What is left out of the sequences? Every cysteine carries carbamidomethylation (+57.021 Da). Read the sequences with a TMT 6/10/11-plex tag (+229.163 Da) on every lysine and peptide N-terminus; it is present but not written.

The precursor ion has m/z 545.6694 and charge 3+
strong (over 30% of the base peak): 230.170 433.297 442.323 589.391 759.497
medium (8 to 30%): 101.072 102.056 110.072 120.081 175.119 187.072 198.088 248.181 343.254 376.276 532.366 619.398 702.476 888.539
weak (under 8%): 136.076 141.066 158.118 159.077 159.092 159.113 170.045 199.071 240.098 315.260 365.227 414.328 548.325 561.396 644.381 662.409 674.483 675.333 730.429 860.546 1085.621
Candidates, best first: {"LVFLGEQSVGK": "99%"}
Mods: only the fixed ones
Elemental formula: C70[13C]8H129N15[15N]2O20
Mass error: +3.3 ppm
Matched intensity: 82%
Bond coverage: 10 of 10
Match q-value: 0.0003
Order taken from the database: none
Annotation: 101.072 -> immonium Q, 102.056 -> immonium E, 120.081 -> immonium F, 159.077 -> int(GE-CO), 187.072 -> int(GE), 230.170 -> cleaved tag, 315.260 -> a_1, 343.254 -> b_1, 365.227 -> y_5-H2O++, 376.276 -> y_1, 414.328 -> a_2, 433.297 -> y_2, 442.323 -> b_2, 532.366 -> y_3, 561.396 -> a_3, 589.391 -> b_3, 619.398 -> y_4, 674.483 -> a_4, 702.476 -> b_4, 730.429 -> y_5-NH3, 759.497 -> b_5, 860.546 -> a_6, 888.539 -> b_6, 1085.621 -> b_8-H2O

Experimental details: organism=Homo sapiens. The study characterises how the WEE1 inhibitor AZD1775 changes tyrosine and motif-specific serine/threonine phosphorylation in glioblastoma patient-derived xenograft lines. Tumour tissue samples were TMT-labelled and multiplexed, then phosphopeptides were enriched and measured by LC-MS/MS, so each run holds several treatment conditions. Cleavage enzyme: trypsin. Fragmented by HCD.